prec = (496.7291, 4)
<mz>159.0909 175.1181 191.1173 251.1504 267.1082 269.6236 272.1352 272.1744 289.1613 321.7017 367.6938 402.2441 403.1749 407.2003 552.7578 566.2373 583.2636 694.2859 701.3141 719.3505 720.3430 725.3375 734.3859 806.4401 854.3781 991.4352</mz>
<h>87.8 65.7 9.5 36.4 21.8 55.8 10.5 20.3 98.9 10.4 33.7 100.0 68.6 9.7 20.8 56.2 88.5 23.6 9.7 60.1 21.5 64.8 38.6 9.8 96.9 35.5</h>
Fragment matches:
175.1181 → y1+ +R
289.1613 → y2+ +N
402.2441 → y3+ +L
725.3375 → y5+ +YC(+57.02)
854.3781 → y6+ +E
991.4352 → y7+ +H
552.7578 → y8++ +L
403.1749 → b3+ +MRD
566.2373 → b4+ +Y
272.1352 → y2-NH3+
701.3141 → y10-NH3++
251.1504 → int(LH)
267.1082 → int(HE)
159.0909 → immonium W
Proposed sequence: MRDYQWLHEYC(+57.02)LNR
Certainty: strong, 95%
Alternative assignments: MRDYQWLHEYC(+57.02)INR - very weak, 5%
Calculated monoisotopic mass: 1982.8880 Da
Precursor mass error: -0.3 ppm
Share of listed intensity explained: 67%
Backbone bonds with an ion: 9 of 13
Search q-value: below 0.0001
From protein: DNA-3-methyladenine glycosylase I (PP_1642, Q88MD1)
Protein positions: 1-14
Organism: Pseudomonas putida
Precursor neutral mass: 1982.887 Da
Order not shown by the fragments: M1-D3, Q5-W6, Y10-C11

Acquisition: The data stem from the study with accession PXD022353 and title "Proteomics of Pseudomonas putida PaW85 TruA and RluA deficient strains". The material is from Pseudomonas putida KT2440. Recorded for this sample: strain: PaW85 (KT2440 isogenic); material: whole cells; genotype: wild type; medium: M9 glucose + casamino acids; time: mid-log phase. The enzyme used for digestion was trypsin. Spectrometer: LTQ Orbitrap XL.